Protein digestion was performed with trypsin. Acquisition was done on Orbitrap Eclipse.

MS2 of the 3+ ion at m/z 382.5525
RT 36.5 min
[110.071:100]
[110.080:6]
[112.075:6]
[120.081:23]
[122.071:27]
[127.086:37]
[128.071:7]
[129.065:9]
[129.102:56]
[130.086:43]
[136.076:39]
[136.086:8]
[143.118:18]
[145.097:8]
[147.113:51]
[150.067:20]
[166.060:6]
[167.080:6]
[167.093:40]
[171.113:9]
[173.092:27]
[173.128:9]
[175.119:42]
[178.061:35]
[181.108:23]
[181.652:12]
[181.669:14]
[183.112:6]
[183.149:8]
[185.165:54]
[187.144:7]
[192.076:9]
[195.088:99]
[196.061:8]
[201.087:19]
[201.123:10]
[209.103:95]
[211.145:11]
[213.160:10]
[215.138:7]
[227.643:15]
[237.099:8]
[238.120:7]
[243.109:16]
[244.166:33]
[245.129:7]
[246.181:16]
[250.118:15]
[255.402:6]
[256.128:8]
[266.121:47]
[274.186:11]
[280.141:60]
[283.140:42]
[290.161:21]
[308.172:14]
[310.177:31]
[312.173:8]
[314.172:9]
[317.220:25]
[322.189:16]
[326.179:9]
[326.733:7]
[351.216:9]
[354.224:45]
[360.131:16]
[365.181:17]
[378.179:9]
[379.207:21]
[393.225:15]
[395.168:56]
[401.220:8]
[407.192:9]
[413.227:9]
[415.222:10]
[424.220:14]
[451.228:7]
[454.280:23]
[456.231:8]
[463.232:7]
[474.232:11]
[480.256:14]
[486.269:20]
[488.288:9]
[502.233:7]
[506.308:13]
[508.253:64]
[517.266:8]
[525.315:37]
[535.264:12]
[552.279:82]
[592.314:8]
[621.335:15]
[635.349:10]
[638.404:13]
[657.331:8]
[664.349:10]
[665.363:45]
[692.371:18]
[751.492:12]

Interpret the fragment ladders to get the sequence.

Precursor record: m/z 382.5525 | charge 3+ | neutral mass 1144.636 Da.

The y series goes from the C-terminus, and its starting value is water plus a proton (19.018):
y1 147.113: +128.095 = K
y2 246.181: +99.068 = V
y3 317.220: +71.039 = A
y4 454.280: +137.060 = H
y5 525.315: +71.035 = A
y6 638.404: +113.089 = L/I
y7 751.492: +113.088 = L/I
From the final y ion to the whole peptide (MH+): 394.15 = a stretch that the mass alone does not identify

Reading the b ions from the N-terminus, with a proton (1.007) as the start:
b2 195.088: +194.081 = perhaps G + H (order unknown)
b3 266.121: +71.033 = A
b4 395.168: +129.047 = E
b5 508.253: +113.085 = L/I
b6 621.335: +113.082 = L/I
b7 692.371: +71.036 = A

Sequence with mass gaps: [194.081]AELLAHAVK. L stands for leucine or isoleucine, which have the same mass.

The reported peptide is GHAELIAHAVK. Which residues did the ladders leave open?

The gap of 194.081 is GH, calculated 194.080.
The whole peptide comes to 1144.635 Da, against 1144.636 measured.

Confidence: 99%
Interpreted peaks: 147.113 is y1 | 246.181 is y2 | 317.220 is y3 | 454.280 is y4 | 227.643 is y4²⁺ | 525.315 is y5 | 638.404 is y6 | 751.492 is y7 | 195.088 is b2 | 266.121 is b3 | 395.168 is b4 | 508.253 is b5 | 621.335 is b6 | 692.371 is b7 | 415.222 is b8²⁺ | 129.102 is y1-H2O | 130.086 is y1-NH3 | 167.093 is a2 | 480.256 is a5 | 280.141 is AHA internal | 308.172 is HAV internal | 314.172 is AEL internal | 322.189 is IAH internal | 379.207 is AHAV internal | 393.225 is IAHA internal | 451.228 is HAEL internal | 110.071 is imm(H)